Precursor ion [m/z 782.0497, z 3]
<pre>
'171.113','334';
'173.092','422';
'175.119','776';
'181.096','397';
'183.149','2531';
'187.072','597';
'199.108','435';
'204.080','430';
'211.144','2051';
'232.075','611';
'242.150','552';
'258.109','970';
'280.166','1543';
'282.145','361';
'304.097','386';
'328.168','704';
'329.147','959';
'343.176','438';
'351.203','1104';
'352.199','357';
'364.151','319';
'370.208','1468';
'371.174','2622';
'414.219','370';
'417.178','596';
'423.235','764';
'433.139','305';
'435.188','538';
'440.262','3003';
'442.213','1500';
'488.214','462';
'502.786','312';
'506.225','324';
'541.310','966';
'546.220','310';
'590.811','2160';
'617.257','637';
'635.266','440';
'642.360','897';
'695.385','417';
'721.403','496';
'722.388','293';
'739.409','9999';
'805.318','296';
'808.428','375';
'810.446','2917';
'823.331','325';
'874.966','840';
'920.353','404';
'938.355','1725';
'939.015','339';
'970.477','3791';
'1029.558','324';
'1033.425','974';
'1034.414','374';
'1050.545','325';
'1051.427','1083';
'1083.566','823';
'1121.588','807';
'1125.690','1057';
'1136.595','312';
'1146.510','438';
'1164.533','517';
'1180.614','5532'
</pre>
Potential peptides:
1. ATFDAEGMDLIPLC[+57.0215]APTTPPAR | very high
Mods: carbamidomethylation on C14; Formula: C102H162N26O33S2; Monoisotopic mass: 2343.1239 Da; Matched intensity: 81%; Bonds covered: 15 of 21; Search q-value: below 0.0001; Source protein: Tryptophan synthase alpha chain (trpA, Q1CZH2)
Peaks accounted for: [(171.113, "int PT-CO"), (173.092, "b2"), (175.119, "y1"), (181.096, "int PT-H2O"), (183.149, "int IP-CO"), (187.072, "int DA"), (199.108, "int PT"), (204.080, "int C[+57.0215]A-CO"), (211.144, "int IP"), (232.075, "int C[+57.0215]A"), (258.109, "int AEG"), (304.097, "int GMD"), (364.151, "int TFD"), (370.208, "y7++"), (371.174, "int PLC[+57.0215]"), (417.178, "b4-H2O"), (423.235, "y4-NH3"), (433.139, "int EGMD"), (435.188, "b4"), (440.262, "y4"), (442.213, "int PLC[+57.0215]A"), (488.214, "b5-H2O"), (506.225, "b5"), (541.310, "y5"), (590.811, "y11++"), (617.257, "b6-H2O"), (635.266, "b6"), (642.360, "y6"), (695.385, "y13-NH3++"), (721.403, "y7-H2O"), (722.388, "y7-NH3"), (739.409, "y7"), (805.318, "b8-H2O"), (810.446, "y8"), (823.331, "b8"), (920.353, "b9-H2O"), (938.355, "b9"), (970.477, "y9"), (1033.425, "b10-H2O"), (1083.566, "y10"), (1146.510, "b11-H2O"), (1164.533, "b11"), (1180.614, "y11")]

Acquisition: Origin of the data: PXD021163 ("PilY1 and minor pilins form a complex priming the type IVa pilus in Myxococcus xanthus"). Taxon: Myxococcus xanthus DK 1622. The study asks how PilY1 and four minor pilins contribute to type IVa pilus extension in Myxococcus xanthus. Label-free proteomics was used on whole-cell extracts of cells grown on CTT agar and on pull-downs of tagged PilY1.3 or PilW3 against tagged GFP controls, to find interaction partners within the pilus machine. The sample: strain: DK1622 derivative. Peptides were generated by digestion with trypsin. For these measurements the instrument was Q Exactive.